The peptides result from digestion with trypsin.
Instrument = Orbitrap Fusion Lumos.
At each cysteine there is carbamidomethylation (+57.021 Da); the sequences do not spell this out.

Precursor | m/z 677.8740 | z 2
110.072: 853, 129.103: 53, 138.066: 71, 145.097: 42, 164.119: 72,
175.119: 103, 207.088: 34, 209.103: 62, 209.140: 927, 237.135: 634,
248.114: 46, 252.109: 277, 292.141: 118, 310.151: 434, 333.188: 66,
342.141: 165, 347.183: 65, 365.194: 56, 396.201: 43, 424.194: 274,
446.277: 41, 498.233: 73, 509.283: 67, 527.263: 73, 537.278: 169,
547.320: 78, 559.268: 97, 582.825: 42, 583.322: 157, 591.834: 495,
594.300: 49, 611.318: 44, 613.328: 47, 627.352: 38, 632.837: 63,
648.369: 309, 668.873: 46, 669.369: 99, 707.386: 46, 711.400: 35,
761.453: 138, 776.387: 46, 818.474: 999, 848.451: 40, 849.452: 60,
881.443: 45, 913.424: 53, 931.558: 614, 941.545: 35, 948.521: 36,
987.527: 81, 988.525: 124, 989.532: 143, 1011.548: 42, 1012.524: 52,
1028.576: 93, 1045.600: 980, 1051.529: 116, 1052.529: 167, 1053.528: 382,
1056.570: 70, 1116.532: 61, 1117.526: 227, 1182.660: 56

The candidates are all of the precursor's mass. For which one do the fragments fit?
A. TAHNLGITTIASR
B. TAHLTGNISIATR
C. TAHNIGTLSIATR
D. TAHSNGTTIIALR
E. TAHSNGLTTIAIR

Final answer: A, TAHNLGITTIASR.

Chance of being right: 99%
What each peak is: 110.07 -> imm. H, 145.10 -> a2, 175.12 -> y1, 209.10 -> int. AH, 252.11 -> int. HN, 292.14 -> b3-H2O, 310.15 -> b3, 333.19 -> y3, 365.19 -> int. HNL, 396.20 -> a4, 424.19 -> b4, 446.28 -> y4, 509.28 -> a5, 537.28 -> b5, 547.32 -> y5, 582.83 -> y11-H2O^2+, 583.32 -> y11-NH3^2+, 591.83 -> y11^2+, 594.30 -> b6, 627.35 -> y12^2+, 648.37 -> y6, 668.87 -> parent-H2O^2+, 669.37 -> parent-NH3^2+, 707.39 -> b7, 761.45 -> y7, 818.47 -> y8, 931.56 -> y9, 1028.58 -> y10-NH3, 1045.60 -> y10, 1182.66 -> y11